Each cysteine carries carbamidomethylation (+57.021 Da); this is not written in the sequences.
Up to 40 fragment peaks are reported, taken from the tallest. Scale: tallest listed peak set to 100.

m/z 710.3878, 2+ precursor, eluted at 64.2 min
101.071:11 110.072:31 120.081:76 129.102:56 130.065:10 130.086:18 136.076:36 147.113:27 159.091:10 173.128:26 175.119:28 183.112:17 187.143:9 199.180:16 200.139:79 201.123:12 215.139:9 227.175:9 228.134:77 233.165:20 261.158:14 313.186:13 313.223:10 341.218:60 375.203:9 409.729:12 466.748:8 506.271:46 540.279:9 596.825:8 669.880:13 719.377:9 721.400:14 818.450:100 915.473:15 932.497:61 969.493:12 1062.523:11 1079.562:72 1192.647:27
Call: NLLFNPSKPFSR
Reliability: 90%
Chemical formula: C66H102N18O17; Cleavages seen: 7 of 11; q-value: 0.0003; Source protein: Neurofibromin (NF1, P21359); Taxon: Homo sapiens; Measured neutral mass: 1418.761 Da
Ions assigned: 175.119: y1, 506.271: y4, 721.400: y6, 818.450: y7, 409.729: y7^2+, 932.497: y8, 466.748: y8^2+, 1079.562: y9, 1192.647: y10, 596.825: y10^2+, 228.134: b2, 341.218: b3, 915.473: y8-NH3, 200.139: a2, 313.223: a3, 199.180: internal LL-CO, 227.175: internal LL, 233.165: internal LF-CO, 261.158: internal LF, 313.186: internal PSK, 375.203: internal LFN, 120.081: F immonium

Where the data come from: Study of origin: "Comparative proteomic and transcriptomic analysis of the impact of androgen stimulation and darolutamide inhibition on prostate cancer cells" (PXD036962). Species sampled: Homo sapiens. The proteins were cleaved with trypsin. Fragmentation: HCD; instrument: Q Exactive Plus.